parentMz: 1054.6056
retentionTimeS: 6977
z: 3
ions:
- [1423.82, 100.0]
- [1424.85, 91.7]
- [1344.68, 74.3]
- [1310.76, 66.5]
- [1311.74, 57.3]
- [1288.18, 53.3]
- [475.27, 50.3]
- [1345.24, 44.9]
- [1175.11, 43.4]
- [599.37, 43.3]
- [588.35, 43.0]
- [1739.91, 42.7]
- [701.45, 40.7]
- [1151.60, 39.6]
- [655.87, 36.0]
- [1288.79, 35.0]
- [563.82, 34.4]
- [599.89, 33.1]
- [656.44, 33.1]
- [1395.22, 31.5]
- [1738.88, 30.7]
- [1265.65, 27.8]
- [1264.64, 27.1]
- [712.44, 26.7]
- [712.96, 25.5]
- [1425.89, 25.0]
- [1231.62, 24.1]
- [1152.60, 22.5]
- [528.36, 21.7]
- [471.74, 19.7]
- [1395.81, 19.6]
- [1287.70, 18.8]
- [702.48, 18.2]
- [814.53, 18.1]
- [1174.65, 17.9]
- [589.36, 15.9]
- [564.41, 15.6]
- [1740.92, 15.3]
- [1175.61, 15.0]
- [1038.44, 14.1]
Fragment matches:
- y4, 475.27
- y5 +L, 588.35
- y6 +L, 701.45
- y7 +L, 814.53
- y16, 1738.88
- y26²⁺, 1345.24
- b7²⁺, 471.74
- b8²⁺ +L, 528.36
- b9²⁺ +A, 563.82
- b10²⁺ +A, 599.37
- b11 +L, 1310.76
- b11²⁺, 655.87
- b12 +L, 1423.82
- b12²⁺, 712.44
- b21²⁺, 1175.11
- b22²⁺ +L, 1231.62
- b23²⁺ +L, 1288.18
- b24²⁺ +L, 1344.68
- b25²⁺ +T, 1395.22
- a12, 1395.81
- y5 iso1, 589.36
- y6 iso1, 702.48
- b11 iso1, 1311.74
- b12 iso1, 1424.85
What it could be: {"(+304.21)-APVAIDALAALLPAALEEDQALLLTQAR": "90%"}
Elemental formula: C136[13C]7H242N34[15N]2O43; Theoretical neutral mass: 3160.8032 Da; Bond coverage: 12 of 27; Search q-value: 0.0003; Order not fixed by the main ion series: A1-P2, V3-A7, P13-A21, Q26-R28

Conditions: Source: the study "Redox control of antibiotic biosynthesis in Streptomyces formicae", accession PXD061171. In terms of species, the sample is from Streptomyces formicae. The sample: material: whole-cell biomass; medium: SFM agar; time: 5 days growth. The enzyme used for digestion was trypsin. Mass spectrometer Orbitrap Eclipse, fragmentation CID. Fragments were measured at unit resolution, so match them within 0.5 m/z.